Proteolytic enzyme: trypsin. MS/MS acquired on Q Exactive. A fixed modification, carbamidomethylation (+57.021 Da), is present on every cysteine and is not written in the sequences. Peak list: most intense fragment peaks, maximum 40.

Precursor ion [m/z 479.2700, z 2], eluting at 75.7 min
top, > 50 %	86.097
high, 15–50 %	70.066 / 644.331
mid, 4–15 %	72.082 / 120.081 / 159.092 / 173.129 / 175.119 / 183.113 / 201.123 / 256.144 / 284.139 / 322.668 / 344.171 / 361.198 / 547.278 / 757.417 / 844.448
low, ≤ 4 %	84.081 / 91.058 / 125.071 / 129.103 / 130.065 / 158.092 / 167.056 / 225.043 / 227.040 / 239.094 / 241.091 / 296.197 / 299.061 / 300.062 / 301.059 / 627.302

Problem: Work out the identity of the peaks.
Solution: y(1) (175.119), y(2) (361.198), y(3) (547.278), y(4) (644.331), y(4)²⁺ (322.668), y(5) (757.417), y(6) (844.448), b(2) (201.123), y(1)-NH3 (158.092), y(2)-NH3 (344.171), y(4)-NH3 (627.302), b(2)-H2O (183.113), b(3)-H2O (296.197), a(2) (173.129), PW-CO internal (256.144), PW internal (284.139), immonium P (70.066), immonium L/I (86.097), immonium W (159.092)

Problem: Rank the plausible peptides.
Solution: LSLPWWR
Estimated confidence: 0.99

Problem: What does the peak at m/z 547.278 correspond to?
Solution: The peak at m/z 547.278 is assigned to y(3), which represents the last 3 residues (WWR), charge 1+.

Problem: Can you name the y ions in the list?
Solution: y1, y2, y3, y4, y5 and y6.

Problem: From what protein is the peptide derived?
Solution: L-type lectin-domain containing receptor kinase I.7 (LECRK17, Q9LSS0), residues 435 to 441 (other genes whose proteins hold it: 2).